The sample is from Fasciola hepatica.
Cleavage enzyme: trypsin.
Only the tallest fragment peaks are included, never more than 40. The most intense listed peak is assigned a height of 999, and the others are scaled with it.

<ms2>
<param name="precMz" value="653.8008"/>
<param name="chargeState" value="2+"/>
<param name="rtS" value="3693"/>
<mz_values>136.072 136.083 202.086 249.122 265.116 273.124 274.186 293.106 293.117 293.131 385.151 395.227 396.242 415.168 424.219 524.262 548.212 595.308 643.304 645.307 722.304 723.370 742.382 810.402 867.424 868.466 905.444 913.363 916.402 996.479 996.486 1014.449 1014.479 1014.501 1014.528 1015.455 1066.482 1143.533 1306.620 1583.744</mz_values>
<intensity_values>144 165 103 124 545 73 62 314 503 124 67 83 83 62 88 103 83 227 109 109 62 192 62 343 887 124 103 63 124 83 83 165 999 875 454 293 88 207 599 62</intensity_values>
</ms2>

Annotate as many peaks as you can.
[(395.23, "y(3) +FTK"), (524.26, "y(4) +E"), (595.31, "y(5) +A"), (723.37, "y(6) +Q"), (810.40, "y(7) +S"), (867.42, "y(8) +G"), (1014.48, "y(9) +F"), (1143.53, "y(10) +E"), (293.12, "b(2) +YE"), (996.48, "y(9)-H2O"), (265.12, "a(2)"), (249.12, "internal-FT")]

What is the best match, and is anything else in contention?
{"YEFGSQAEFTK": 0.99}

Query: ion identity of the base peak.
The m/z 1014.479 peak is y(9), meaning the last 9 residues (FGSQAEFTK), charge 1+.